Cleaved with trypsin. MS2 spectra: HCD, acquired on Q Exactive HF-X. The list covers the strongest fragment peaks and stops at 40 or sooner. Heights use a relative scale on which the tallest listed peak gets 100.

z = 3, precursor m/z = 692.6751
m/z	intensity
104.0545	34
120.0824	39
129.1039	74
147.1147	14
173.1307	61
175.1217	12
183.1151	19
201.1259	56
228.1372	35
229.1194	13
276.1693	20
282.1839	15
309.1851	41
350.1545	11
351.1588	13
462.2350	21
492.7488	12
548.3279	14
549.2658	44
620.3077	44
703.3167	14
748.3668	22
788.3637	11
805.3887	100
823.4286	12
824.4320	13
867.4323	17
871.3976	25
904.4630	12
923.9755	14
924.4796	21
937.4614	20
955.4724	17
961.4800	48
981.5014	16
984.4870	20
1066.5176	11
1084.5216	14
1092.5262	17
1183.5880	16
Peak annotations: y1 +R = 175.1217, y2 +T = 276.1693, y4 +GE = 462.2350, y5 +S = 549.2658, y6 +A = 620.3077, y7 +Q = 748.3668, y8 +G = 805.3887, y9 +V = 904.4630, y10 +G = 961.4800, y11 +M = 1092.5262, b2 +TV = 201.1259, b7 = 703.3167, b9 +PA = 871.3976, b10 +L = 984.4870, y8-NH3 = 788.3637, b2-H2O = 183.1151, a2 = 173.1307, int PAL = 282.1839, imm. M = 104.0545
Plausible peptides:
* TVMQDAGPALMGVGQASGETR [0.99]
Modifications: none; Elemental formula: C84H142N26O31S2; Calculated mass: 2074.9776 Da; Error: +12.5 ppm; Explained intensity: 58%; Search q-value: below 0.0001; Precursor neutral mass: 2075.003 Da; Residues whose order the peaks leave open: T1-V2, M3-G7, P8-A9, G18-E19